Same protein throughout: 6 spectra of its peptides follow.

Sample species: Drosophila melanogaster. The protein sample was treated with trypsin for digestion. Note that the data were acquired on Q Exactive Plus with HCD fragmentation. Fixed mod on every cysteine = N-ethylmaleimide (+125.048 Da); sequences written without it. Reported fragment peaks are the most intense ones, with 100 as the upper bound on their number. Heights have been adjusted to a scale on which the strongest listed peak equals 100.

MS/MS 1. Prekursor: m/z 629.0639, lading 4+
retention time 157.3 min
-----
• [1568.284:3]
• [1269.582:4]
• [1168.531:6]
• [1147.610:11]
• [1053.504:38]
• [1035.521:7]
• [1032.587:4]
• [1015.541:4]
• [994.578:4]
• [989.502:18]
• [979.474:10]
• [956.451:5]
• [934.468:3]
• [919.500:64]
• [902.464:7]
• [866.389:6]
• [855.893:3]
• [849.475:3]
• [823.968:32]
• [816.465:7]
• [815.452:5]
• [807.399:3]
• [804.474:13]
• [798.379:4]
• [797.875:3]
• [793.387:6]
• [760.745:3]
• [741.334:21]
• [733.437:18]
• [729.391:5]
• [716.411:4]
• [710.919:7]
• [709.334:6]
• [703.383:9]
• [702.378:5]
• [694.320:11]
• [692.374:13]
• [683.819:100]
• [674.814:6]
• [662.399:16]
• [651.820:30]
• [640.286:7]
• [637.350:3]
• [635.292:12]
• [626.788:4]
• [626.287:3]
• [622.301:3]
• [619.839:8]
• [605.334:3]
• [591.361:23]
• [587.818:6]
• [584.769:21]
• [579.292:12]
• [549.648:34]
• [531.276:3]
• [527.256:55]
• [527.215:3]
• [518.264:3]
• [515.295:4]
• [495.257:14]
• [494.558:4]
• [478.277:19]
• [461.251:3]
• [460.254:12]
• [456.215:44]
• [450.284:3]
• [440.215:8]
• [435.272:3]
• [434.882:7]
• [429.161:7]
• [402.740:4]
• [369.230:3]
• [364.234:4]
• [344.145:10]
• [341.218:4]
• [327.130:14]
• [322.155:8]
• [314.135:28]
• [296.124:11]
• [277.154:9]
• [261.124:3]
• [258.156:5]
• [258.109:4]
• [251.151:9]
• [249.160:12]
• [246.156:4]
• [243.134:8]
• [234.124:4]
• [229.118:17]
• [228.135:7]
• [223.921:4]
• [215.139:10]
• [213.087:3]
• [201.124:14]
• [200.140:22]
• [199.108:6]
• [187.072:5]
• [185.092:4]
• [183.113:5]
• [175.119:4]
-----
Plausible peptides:
  NLLHIAAADLDPTDPYVDKEM[Oxidation]R [0.99]
Ion assignments: 175.119 [y1 +R] | 322.155 [y2 +M[Oxidation]] | 579.292 [y4 +KE] | 694.320 [y5 +D] | 793.387 [y6 +V] | 956.451 [y7 +Y] | 1053.504 [y8 +P] | 527.256 [y8²⁺] | 1168.531 [y9 +D] | 584.769 [y9²⁺] | 1269.582 [y10 +T] | 635.292 [y10²⁺] | 683.819 [y11²⁺ +P] | 456.215 [y11³⁺] | 741.334 [y12²⁺ +D] | 494.558 [y12³⁺] | 797.875 [y13²⁺ +L] | 228.135 [b2 +NL] | 341.218 [b3 +L] | 478.277 [b4 +H] | 591.361 [b5 +I] | 662.399 [b6 +A] | 733.437 [b7 +A] | 804.474 [b8 +A] | 402.740 [b8²⁺] | 919.500 [b9 +D] | 460.254 [b9²⁺] | 1032.587 [b10 +L] | 1147.610 [b11 +D] | 258.156 [y2-CH4SO] | 515.295 [y4-CH4SO] | 729.391 [y6-CH4SO] | 989.502 [y8-CH4SO] | 495.257 [y8-CH4SO²⁺] | 626.287 [y10-H2O²⁺] | 651.820 [y11-CH4SO²⁺] | 674.814 [y11-H2O²⁺] | 709.334 [y12-CH4SO²⁺] | 461.251 [b4-NH3] | 716.411 [b7-NH3] | 200.140 [a2] | 450.284 [a4] | 185.092 [internal DP-CO] | 187.072 [internal AD] | 199.108 [internal PT] | 201.124 [internal DL-CO] | 213.087 [internal DP] | 229.118 [internal DL] | 251.151 [internal LH] | 258.109 [internal AAD] | 261.124 [internal PY] | 296.124 [internal DPT-H2O] | 314.135 [internal DPT] | 344.145 [internal DLD] | 364.234 [internal LLH] | 429.161 [internal DPTD] | 435.272 [internal LHIA] | 626.788 [y10-H2O²⁺ iso1] | 798.379 [y13²⁺ iso1]

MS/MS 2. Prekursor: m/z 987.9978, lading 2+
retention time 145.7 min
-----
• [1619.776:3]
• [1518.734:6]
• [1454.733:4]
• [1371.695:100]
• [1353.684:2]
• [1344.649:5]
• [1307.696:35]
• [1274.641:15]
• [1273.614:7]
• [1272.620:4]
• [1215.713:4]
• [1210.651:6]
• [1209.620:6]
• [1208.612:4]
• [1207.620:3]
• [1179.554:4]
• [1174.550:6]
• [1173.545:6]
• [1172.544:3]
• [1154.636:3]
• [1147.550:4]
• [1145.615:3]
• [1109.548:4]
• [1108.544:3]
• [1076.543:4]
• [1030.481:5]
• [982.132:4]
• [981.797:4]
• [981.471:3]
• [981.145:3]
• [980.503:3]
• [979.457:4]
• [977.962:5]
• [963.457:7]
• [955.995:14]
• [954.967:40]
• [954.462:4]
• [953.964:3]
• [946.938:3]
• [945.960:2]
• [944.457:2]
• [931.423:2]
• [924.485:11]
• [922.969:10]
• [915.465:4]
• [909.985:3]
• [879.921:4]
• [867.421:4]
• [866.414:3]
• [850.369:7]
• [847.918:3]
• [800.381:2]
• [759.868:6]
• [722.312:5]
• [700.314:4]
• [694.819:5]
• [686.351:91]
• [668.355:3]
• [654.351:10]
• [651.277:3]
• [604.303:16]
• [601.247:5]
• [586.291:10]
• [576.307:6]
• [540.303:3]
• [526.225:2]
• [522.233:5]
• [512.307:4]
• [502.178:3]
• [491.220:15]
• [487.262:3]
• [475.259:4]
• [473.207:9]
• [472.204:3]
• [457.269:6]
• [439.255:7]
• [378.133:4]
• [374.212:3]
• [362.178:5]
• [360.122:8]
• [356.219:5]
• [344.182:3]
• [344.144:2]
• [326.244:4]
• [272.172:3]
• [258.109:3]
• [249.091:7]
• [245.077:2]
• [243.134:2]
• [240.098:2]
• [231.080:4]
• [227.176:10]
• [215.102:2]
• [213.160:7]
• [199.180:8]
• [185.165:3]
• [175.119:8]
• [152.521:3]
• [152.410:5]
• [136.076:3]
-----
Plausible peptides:
  ILETM[Oxidation]PPTLLQAEAM[Oxidation]ER [0.99]
Ion assignments: 175.119 [y1 +R] | 522.233 [y4 +AM[Oxidation]E] | 651.277 [y5 +E] | 722.312 [y6 +A] | 850.369 [y7 +Q] | 963.457 [y8 +L] | 1076.543 [y9 +L] | 1274.641 [y11 +PT] | 1371.695 [y12 +P] | 686.351 [y12²⁺] | 1518.734 [y13 +M[Oxidation]] | 759.868 [y13²⁺] | 1619.776 [y14 +T] | 227.176 [b2 +IL] | 356.219 [b3 +E] | 457.269 [b4 +T] | 604.303 [b5 +M[Oxidation]] | 1210.651 [y11-CH4SO] | 1353.684 [y12-H2O] | 654.351 [y12-CH4SO²⁺] | 1454.733 [y13-CH4SO] | 439.255 [b4-H2O] | 540.303 [b5-CH4SO] | 586.291 [b5-H2O] | 1307.696 [b12-NH3] | 199.180 [a2] | 576.307 [a5] | 955.995 [p-CH4SO²⁺] | 231.080 [internal TM[Oxidation]-H2O] | 243.134 [internal LE] | 249.091 [internal TM[Oxidation]] | 344.182 [internal LET] | 360.122 [internal ETM[Oxidation]-H2O] | 378.133 [internal ETM[Oxidation]] | 491.220 [internal LETM[Oxidation]]

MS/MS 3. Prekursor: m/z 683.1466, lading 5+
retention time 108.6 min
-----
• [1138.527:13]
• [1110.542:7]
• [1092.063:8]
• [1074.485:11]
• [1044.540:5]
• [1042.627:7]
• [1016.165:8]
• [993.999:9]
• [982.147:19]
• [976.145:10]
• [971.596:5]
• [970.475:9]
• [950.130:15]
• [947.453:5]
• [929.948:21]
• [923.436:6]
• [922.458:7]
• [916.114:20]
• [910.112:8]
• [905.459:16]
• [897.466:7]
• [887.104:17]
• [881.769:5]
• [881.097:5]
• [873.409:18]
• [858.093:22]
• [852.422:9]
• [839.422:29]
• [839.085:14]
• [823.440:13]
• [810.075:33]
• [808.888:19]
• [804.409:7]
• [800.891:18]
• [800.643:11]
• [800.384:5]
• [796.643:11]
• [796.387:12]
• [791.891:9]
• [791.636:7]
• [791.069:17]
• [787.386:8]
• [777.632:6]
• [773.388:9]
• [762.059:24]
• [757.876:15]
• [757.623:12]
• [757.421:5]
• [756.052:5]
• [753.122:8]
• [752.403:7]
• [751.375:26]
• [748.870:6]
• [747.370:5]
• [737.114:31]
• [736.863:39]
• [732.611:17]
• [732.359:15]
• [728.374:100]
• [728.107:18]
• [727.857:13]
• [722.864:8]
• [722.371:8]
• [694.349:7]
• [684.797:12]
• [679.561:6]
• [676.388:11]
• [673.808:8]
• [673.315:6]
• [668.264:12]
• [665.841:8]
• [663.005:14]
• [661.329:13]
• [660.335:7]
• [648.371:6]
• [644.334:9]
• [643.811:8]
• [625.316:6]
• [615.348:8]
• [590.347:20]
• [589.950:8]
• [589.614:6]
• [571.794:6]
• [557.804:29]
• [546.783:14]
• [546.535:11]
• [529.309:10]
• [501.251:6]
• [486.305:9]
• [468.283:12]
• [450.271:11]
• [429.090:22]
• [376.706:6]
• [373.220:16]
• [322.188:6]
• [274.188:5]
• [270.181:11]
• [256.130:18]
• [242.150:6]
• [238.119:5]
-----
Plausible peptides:
  VLGPTPTSSGSGSTPVKLEDGGGTDYKAHEIPTR [0.99]
Ion assignments: 373.220 [y3 +PTR] | 486.305 [y4 +I] | 615.348 [y5 +E] | 752.403 [y6 +H] | 376.706 [y6²⁺] | 823.440 [y7 +A] | 557.804 [y9²⁺ +YK] | 665.841 [y11²⁺ +TD] | 694.349 [y12²⁺ +G] | 722.864 [y13²⁺ +G] | 751.375 [y14²⁺ +G] | 501.251 [y14³⁺] | 808.888 [y15²⁺ +D] | 873.409 [y16²⁺ +E] | 929.948 [y17²⁺ +L] | 993.999 [y18²⁺ +K] | 663.005 [y18³⁺] | 728.374 [y20³⁺ +PV] | 762.059 [y21³⁺ +T] | 791.069 [y22³⁺ +S] | 810.075 [y23³⁺ +G] | 839.085 [y24³⁺ +S] | 858.093 [y25³⁺ +G] | 887.104 [y26³⁺ +S] | 916.114 [y27³⁺ +S] | 982.147 [y29³⁺ +PT] | 270.181 [b3 +VLG] | 468.283 [b5 +PT] | 897.466 [b10] | 976.145 [b30³⁺] | 450.271 [b5-H2O] | 648.371 [b7-H2O] | 1110.542 [b13-H2O] | 238.119 [internal GPT-H2O] | 256.130 [internal GPT] | 839.422 [y24³⁺ iso1]

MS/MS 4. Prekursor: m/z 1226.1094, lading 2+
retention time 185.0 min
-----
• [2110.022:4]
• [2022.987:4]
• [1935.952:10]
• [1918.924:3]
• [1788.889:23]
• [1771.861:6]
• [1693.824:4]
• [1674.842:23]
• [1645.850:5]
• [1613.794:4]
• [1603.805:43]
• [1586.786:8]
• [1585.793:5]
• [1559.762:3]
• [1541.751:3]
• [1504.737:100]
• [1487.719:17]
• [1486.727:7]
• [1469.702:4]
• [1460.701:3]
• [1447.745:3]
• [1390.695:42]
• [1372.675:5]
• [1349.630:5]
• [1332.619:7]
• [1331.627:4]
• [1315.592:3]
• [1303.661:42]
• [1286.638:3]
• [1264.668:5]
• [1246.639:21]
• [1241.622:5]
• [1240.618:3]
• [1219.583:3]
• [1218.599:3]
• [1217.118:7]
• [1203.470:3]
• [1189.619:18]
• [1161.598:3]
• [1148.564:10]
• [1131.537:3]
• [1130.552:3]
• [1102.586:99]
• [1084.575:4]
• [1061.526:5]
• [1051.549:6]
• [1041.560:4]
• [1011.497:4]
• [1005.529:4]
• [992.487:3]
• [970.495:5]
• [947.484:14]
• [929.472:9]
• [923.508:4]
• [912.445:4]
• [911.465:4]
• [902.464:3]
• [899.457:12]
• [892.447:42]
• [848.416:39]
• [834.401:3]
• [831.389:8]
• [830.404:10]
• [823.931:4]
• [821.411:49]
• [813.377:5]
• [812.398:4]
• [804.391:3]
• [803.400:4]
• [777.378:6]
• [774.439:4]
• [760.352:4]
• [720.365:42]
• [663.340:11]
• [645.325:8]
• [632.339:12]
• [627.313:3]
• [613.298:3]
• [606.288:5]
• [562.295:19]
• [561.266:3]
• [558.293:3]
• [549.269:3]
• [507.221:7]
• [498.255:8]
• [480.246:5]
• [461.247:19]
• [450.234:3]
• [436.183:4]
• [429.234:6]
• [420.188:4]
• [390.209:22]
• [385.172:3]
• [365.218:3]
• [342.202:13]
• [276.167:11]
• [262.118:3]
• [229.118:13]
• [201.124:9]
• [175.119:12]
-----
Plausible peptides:
  DLLSSFNAVNSGGSPLATGTTANTR [0.99]
Ion assignments: 175.119 [y1 +R] | 276.167 [y2 +T] | 390.209 [y3 +N] | 461.247 [y4 +A] | 562.295 [y5 +T] | 720.365 [y7 +GT] | 821.411 [y8 +T] | 892.447 [y9 +A] | 1005.529 [y10 +L] | 1102.586 [y11 +P] | 1189.619 [y12 +S] | 1246.639 [y13 +G] | 1303.661 [y14 +G] | 1390.695 [y15 +S] | 1504.737 [y16 +N] | 1603.805 [y17 +V] | 1674.842 [y18 +A] | 1935.952 [y20 +FN] | 2022.987 [y21 +S] | 2110.022 [y22 +S] | 229.118 [b2 +DL] | 342.202 [b3 +L] | 429.234 [b4 +S] | 663.340 [b6 +SF] | 777.378 [b7 +N] | 848.416 [b8 +A] | 947.484 [b9 +V] | 1061.526 [b10 +N] | 1148.564 [b11 +S] | 1349.630 [b14 +GGS] | 1559.762 [b16 +PL] | 1788.889 [b19 +ATG] | 803.400 [y8-H2O] | 804.391 [y8-NH3] | 1084.575 [y11-H2O] | 1286.638 [y14-NH3] | 1372.675 [y15-H2O] | 1486.727 [y16-H2O] | 1487.719 [y16-NH3] | 1585.793 [y17-H2O] | 1586.786 [y17-NH3] | 1918.924 [y20-NH3] | 498.255 [b5-H2O] | 645.325 [b6-H2O] | 760.352 [b7-NH3] | 830.404 [b8-H2O] | 831.389 [b8-NH3] | 929.472 [b9-H2O] | 1130.552 [b11-H2O] | 1131.537 [b11-NH3] | 1331.627 [b14-H2O] | 1332.619 [b14-NH3] | 1541.751 [b16-H2O] | 1613.794 [b17-NH3] | 1771.861 [b19-NH3] | 201.124 [a2] | 262.118 [internal FN] | 420.188 [internal SFNA] | 436.183 [internal SSFN]

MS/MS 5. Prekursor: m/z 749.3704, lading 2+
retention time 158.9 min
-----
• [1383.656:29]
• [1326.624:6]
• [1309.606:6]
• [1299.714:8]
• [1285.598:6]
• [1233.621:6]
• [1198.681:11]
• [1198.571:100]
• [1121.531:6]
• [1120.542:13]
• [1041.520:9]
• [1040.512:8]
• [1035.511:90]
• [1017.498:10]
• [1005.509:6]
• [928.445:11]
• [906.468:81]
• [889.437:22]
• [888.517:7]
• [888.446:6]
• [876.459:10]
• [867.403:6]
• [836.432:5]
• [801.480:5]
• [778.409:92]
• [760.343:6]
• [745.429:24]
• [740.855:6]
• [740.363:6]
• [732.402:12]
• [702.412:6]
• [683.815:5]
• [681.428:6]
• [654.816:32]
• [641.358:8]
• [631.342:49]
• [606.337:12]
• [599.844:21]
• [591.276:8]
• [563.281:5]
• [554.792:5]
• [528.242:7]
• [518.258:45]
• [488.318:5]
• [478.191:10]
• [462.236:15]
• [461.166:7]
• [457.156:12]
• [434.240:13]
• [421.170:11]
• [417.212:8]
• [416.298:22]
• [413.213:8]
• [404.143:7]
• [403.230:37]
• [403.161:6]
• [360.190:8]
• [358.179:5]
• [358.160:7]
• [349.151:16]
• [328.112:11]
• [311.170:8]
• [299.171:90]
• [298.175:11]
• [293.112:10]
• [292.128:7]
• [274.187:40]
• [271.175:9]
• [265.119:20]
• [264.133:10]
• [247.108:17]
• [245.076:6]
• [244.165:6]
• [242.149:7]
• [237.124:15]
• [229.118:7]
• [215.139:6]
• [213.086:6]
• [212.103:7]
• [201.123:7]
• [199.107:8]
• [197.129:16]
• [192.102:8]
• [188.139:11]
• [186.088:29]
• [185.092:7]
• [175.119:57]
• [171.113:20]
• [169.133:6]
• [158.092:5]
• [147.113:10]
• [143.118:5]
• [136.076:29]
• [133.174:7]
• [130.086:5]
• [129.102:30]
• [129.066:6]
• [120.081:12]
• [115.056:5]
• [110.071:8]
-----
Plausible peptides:
  YTLDEMPLM[Oxidation]LQK [0.95]
Ion assignments: 147.113 [y1 +K] | 745.429 [y6] | 876.459 [y7 +M] | 1005.509 [y8 +E] | 1120.542 [y9 +D] | 1233.621 [y10 +L] | 265.119 [b2 +YT] | 129.102 [y1-H2O] | 130.086 [y1-NH3] | 631.342 [y5-NH3] | 681.428 [y6-CH4SO] | 247.108 [b2-H2O] | 360.190 [b3-H2O] | 237.124 [a2] | 740.363 [p-H2O²⁺] | 740.855 [p-NH3²⁺] | 136.076 [Imm-Y]
Likely also present: IGQYEQFLDEVR (2+), giving 171.113 [b2] | 175.119 [y1] | 274.187 [y2] | 299.171 [b3] | 403.230 [y3] | 462.236 [b4] | 518.258 [y4] | 591.276 [b5] | 778.409 [y6] | 906.468 [y7] | 1035.511 [y8] | 1198.571 [y9] | 1326.624 [y10] | 1383.656 [y11]

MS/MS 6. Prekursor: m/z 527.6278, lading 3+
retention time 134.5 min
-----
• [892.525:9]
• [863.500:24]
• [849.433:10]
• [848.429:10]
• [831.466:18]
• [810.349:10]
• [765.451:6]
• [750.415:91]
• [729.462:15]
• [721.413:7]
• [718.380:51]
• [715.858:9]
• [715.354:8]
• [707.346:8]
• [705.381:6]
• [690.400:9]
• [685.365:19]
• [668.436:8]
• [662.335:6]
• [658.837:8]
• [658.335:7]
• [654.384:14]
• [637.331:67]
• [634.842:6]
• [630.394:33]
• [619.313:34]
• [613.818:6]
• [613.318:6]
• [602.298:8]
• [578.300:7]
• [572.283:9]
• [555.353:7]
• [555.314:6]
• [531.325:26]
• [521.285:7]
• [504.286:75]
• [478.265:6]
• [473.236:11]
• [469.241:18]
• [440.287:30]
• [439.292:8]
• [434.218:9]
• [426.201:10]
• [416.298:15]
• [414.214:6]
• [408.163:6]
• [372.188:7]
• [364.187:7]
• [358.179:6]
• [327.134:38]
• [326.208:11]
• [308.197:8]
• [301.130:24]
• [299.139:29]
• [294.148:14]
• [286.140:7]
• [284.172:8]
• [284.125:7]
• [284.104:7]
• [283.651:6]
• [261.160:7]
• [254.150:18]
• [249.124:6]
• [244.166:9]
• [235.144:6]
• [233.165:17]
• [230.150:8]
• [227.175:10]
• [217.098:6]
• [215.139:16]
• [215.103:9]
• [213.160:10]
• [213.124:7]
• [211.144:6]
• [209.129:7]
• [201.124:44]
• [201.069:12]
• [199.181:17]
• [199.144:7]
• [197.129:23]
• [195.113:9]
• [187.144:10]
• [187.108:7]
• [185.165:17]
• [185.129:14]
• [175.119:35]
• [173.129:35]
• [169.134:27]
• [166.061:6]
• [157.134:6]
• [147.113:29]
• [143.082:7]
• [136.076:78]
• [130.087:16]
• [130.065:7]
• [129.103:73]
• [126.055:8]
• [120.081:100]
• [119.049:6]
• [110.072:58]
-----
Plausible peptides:
  KGGEPPALIVDPLM[Oxidation]K [0.99]
Ion assignments: 147.113 [y1 +K] | 294.148 [y2 +M[Oxidation]] | 504.286 [y4 +PL] | 619.313 [y5 +D] | 718.380 [y6 +V] | 831.466 [y7 +I] | 372.188 [b4] | 469.241 [b5 +P] | 283.651 [b6²⁺ +P] | 637.331 [b7 +A] | 750.415 [b8 +L] | 863.500 [b9 +I] | 129.103 [y1-H2O] | 130.087 [y1-NH3] | 230.150 [y2-CH4SO] | 440.287 [y4-CH4SO] | 555.314 [y5-CH4SO] | 654.384 [y6-CH4SO] | 284.125 [internal GEP] | 358.179 [internal PLM[Oxidation]]

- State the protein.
  Lysine-specific demethylase 5 (Kdm5, Q9VMJ7).